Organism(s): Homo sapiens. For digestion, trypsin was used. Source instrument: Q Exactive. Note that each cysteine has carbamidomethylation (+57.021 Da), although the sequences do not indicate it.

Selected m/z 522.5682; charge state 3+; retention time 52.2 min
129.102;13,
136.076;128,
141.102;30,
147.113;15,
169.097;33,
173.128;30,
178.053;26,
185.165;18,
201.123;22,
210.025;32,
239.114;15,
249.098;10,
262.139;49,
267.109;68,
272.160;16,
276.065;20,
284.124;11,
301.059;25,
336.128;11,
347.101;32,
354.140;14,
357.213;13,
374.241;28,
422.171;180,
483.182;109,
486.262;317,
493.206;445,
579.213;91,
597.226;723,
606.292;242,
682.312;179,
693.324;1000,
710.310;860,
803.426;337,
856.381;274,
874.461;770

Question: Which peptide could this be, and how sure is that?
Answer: HESENLYSIACDK
Probability correct: 0.99

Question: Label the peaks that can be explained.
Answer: y(1) at 147.113, y(2) at 262.139, y(3) at 422.171, y(4) at 493.206, y(5) at 606.292, y(6) at 693.324, y(7) at 856.381, b(2) at 267.109, b(3) at 354.140, b(4) at 483.182, b(5) at 597.226, b(6) at 710.310, y(1)-H2O at 129.102, b(2)-H2O at 249.098, b(3)-H2O at 336.128, b(5)-H2O at 579.213, a(2) at 239.114, a(6) at 682.312, int. SI-CO at 173.128, int. SI at 201.123, int. SIA at 272.160, int. CD at 276.065, int. ACD at 347.101, immonium Y at 136.076

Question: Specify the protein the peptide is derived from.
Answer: Collagen alpha-2(VI) chain (COL6A2, P12110), residues 767 to 779.